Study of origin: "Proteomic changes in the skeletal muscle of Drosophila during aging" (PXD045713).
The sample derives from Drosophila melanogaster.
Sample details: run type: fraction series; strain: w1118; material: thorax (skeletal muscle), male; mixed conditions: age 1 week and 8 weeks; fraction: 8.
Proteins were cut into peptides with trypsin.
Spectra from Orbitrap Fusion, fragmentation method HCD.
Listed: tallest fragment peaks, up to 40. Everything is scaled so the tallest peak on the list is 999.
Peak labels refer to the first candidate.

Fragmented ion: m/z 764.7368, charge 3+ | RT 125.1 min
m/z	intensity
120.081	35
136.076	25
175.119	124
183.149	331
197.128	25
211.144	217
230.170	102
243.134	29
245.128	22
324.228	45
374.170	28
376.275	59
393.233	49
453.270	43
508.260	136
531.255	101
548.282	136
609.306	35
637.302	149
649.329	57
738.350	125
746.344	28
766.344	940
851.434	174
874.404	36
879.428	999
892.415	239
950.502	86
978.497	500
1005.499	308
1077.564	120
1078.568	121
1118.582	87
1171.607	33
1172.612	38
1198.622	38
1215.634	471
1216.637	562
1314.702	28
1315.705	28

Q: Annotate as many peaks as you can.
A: 120.081 imm(F); 136.076 imm(Y); 175.119 y1; 183.149 internal PI-28; 197.128 internal VP; 211.144 internal PI; 230.170 cleaved tag; 243.134 internal EL; 245.128 internal PF; 324.228 internal PII; 374.170 internal PFE; 393.233 b1; 453.270 internal PIIE; 508.260 b2; 531.255 y4-17; 548.282 y4; 609.306 a3; 637.302 b3; 649.329 y5; 738.350 a4; 746.344 y6-17; 766.344 b4; 851.434 a5; 874.404 y7-18; 879.428 b5; 892.415 y7; 950.502 a6; 978.497 b6; 1005.499 y8; 1077.564 b7; 1078.568 b7 M+1; 1118.582 y9; 1215.634 y10; 1216.637 y10 M+1; 1314.702 y11; 1315.705 y11 M+1

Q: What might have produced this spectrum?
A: [+229.1629]-YDEELVVPIIENTPFER (almost certain)

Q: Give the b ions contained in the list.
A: b1, b2, b3, b4, b5, b6 and b7.

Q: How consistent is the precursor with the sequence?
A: Using the theoretical m/z of 764.7369, one obtains an error of -0.1 ppm.

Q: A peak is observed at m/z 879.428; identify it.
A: That peak, m/z 879.428, is b5: the first 5 residues (YDEEL), charge 1+.

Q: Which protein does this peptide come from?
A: Probable methylthioribulose-1-phosphate dehydratase (CG11134, Q9VY93), residues 145 to 161.